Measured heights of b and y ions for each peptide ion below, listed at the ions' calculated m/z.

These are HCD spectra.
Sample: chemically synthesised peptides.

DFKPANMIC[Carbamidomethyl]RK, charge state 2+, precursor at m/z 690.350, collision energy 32
147.11(17) "y1"
303.21(6) "y2"
495.25(14) "y8^2+"
559.30(21) "y9^2+"
576.33(6) "y4"
617.30(5) "b10^2+"
821.41(9) "y6"
892.45(12) "y7"
989.50(100) "y8"

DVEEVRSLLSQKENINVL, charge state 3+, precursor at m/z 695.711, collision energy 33
132.10(81) "y1"
215.10(76) "b2"
231.17(59) "y2"
344.15(17) "b3"
345.21(3) "y3"
408.20(4) "b7^2+"
464.74(5) "b8^2+"
473.19(13) "b4"
521.28(5) "b9^2+"
564.80(3) "b10^2+"
572.26(3) "b5"
728.36(17) "b6"
757.40(25) "b13^2+"
814.42(81) "b14^2+"
829.48(6) "y7"
870.96(29) "b15^2+"
927.98(71) "b16^2+"
928.47(100) "b8"
936.02(8) "y16^2+"
977.52(13) "b17^2+"
1041.56(59) "b9"
1044.57(4) "y9"
1128.59(16) "b10"
1256.65(30) "b11"

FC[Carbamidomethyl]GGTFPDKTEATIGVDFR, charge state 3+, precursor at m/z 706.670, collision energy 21
175.12(1) "y1"
308.11(19) "b2"
322.19(13) "y2"
353.70(2) "y6^2+"
365.13(2) "b3"
404.22(2) "y7^2+"
422.15(2) "b4"
437.21(3) "y3"
439.74(1) "y8^2+"
523.20(2) "b5"
536.28(5) "y4"
554.79(1) "y10^2+"
556.25(1) "b10^2+"
593.30(42) "y5"
618.83(1) "y11^2+"
620.77(6) "b11^2+"
656.29(5) "b12^2+"
670.27(6) "b6"
676.35(1) "y12^2+"
706.39(100) "y6"
724.87(13) "y13^2+"
763.35(7) "b14^2+"
791.86(3) "b15^2+"
798.41(8) "y14^2+"
807.44(9) "y7"
841.40(1) "b16^2+"
848.93(2) "y15^2+"
877.44(5) "y16^2+"
878.47(9) "y8"
898.91(3) "b17^2+"
905.95(47) "y17^2+"
985.97(3) "y18^2+"
1007.52(2) "y9"
1010.44(1) "b9"
1108.56(1) "y10"
1111.49(1) "b10"
1240.53(1) "b11"
1311.57(1) "b12"
1412.62(2) "b13"

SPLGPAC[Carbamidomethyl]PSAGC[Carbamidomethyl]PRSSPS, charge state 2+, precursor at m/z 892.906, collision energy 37
185.09(25) "b2"
203.10(8) "y2"
298.18(13) "b3"
630.32(12) "y6"
847.37(10) "y8"
918.41(9) "y9"
1005.44(11) "y10"
1102.49(100) "y11"
1262.53(21) "y12"
1430.62(23) "y14"
1487.64(11) "y15"

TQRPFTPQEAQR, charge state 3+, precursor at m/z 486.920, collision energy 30
175.12(15) "y1"
230.11(10) "b2"
303.18(6) "y2"
315.67(6) "b5^2+"
364.69(94) "y6^2+"
366.20(14) "b6^2+"
374.21(38) "y3"
386.21(20) "b3"
414.72(5) "b7^2+"
415.21(5) "y7^2+"
478.75(5) "b8^2+"
483.27(1) "b4"
503.26(85) "y4"
615.32(35) "y10^2+"
630.34(43) "b5"
631.32(60) "y5"
679.35(13) "y11^2+"
728.37(100) "y6"
731.38(80) "b6"
829.42(2) "y7"
956.49(2) "b8"

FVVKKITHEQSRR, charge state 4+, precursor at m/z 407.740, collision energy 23
175.12(1) "y1"
247.14(9) "b2"
271.48(1) "y6^3+"
273.66(1) "y4^2+"
301.70(1) "b5^2+"
305.16(2) "y7^3+"
338.18(1) "y5^2+"
342.85(2) "y8^3+"
346.21(2) "b3"
358.25(1) "b6^2+"
385.55(2) "y9^3+"
404.24(1) "b10^3+"
406.71(7) "y6^2+"
408.77(1) "b7^2+"
428.25(16) "y10^3+"
457.23(9) "y7^2+"
461.27(100) "y11^3+"
477.30(1) "b8^2+"
485.28(2) "b12^3+"
494.30(27) "y12^3+"
513.78(7) "y8^2+"
541.82(1) "b9^2+"
577.82(19) "y9^2+"
602.40(1) "b5"
641.87(5) "y10^2+"
691.40(1) "y11^2+"

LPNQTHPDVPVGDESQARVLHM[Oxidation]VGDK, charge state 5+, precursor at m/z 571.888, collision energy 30
147.11(18) "y1"
211.14(16) "b2"
262.14(5) "y2"
319.16(14) "y3"
418.23(17) "y4"
452.22(36) "b8^2+"
452.91(6) "y12^3+"
495.92(6) "y13^3+"
501.75(55) "b9^2+"
534.26(14) "y14^3+"
550.28(28) "b10^2+"
553.27(18) "y15^3+"
565.27(17) "y5"
571.31(13) "y10^2+"
618.64(71) "y17^3+"
635.34(17) "y11^2+"
678.86(36) "y12^2+"
691.35(22) "b6"
743.38(32) "y13^2+"
800.89(13) "y14^2+"
829.40(100) "y15^2+"
878.94(22) "y16^2+"
882.43(6) "y24^3+"
903.43(5) "b8"
927.46(52) "y17^2+"
1002.50(13) "b9"

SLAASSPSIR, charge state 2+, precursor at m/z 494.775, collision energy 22
175.12(2) "y1"
201.12(55) "b2"
272.16(36) "b3"
343.20(14) "b4"
394.72(11) "y8^2+"
430.23(3) "b5"
451.26(3) "y9^2+"
472.29(20) "y4"
559.32(18) "y5"
646.35(56) "y6"
717.39(52) "y7"
788.43(100) "y8"

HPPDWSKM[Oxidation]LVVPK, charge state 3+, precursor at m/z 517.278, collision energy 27
147.11(40) "y1"
235.12(13) "b2"
244.17(69) "y2"
343.23(8) "y3"
351.71(4) "y6^2+"
360.66(2) "b6^2+"
415.76(3) "y7^2+"
447.20(13) "b4"
552.32(18) "y9^2+"
554.77(7) "b9^2+"
555.39(7) "y5"
604.30(23) "b10^2+"
609.83(3) "y10^2+"
633.28(5) "b5"
653.83(25) "b11^2+"
658.36(19) "y11^2+"
702.42(9) "y6"
706.88(100) "y12^2+"
720.31(9) "b6"
848.40(8) "b7"
917.55(2) "y8"

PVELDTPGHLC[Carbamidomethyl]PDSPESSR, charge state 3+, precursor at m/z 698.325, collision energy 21
175.12(3) "y1"
197.13(38) "b2"
326.17(30) "b3"
349.18(3) "y3"
437.70(6) "y8^2+"
439.26(13) "b4"
473.74(12) "b9^2+"
530.28(13) "b10^2+"
554.28(14) "b5"
574.26(3) "y10^2+"
575.28(5) "y5"
610.29(40) "b11^2+"
655.33(11) "b6"
662.31(10) "y6"
716.33(6) "b13^2+"
719.82(24) "y13^2+"
770.35(34) "y14^2+"
827.86(39) "y15^2+"
874.39(23) "y8"
884.40(38) "y16^2+"
946.46(5) "b9"
948.92(100) "y17^2+"
998.46(14) "y18^2+"
1034.42(9) "y9"
1147.50(3) "y10"